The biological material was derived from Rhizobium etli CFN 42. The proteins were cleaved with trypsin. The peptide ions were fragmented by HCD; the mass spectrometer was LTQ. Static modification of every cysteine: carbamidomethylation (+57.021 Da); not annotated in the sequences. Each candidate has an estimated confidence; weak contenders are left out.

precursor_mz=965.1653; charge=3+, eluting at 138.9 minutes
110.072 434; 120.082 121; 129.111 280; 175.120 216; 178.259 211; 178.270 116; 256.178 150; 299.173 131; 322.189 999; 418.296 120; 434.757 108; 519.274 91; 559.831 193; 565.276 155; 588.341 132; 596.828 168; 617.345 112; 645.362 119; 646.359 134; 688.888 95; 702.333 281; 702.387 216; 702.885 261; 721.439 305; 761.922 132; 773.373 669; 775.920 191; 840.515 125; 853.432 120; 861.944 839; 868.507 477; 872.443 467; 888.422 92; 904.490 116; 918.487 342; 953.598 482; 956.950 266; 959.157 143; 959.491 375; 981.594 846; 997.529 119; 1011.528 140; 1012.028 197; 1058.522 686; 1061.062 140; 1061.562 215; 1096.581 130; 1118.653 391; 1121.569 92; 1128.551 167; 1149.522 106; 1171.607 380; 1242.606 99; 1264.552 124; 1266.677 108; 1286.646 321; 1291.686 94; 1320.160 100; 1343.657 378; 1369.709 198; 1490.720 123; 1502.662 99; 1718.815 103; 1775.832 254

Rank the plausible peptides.
RVPTGPIFIHGGGNFGDIWVAHQDFR (prob. 99%)

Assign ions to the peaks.
110.07,H immonium
120.08,F immonium
175.12,y1+
256.18,b2+
322.19,y2+
434.76,b8++
559.83,b10++
565.28,y4+
588.34,b11++
645.36,b13++
702.33,y5+
702.39,b14++
702.89,b14++ iso1
721.44,b7+
773.37,y6+
775.92,b15++
840.52,a8+
853.43,b17-NH3++
861.94,b17++
868.51,b8+
872.44,y7+
888.42,y16++
918.49,b18++
953.60,a9+
956.95,y17++
959.16,precursor-H2O+++
959.49,precursor-NH3+++
981.59,b9+
1011.53,b19++
1012.03,b19++ iso1
1058.52,y8+
1061.06,b20++
1061.56,b20++ iso1
1096.58,b21++
1118.65,b10+
1171.61,y9+
1286.65,y10+
1343.66,y11+
1490.72,y12+
1718.82,y15+
1775.83,y16+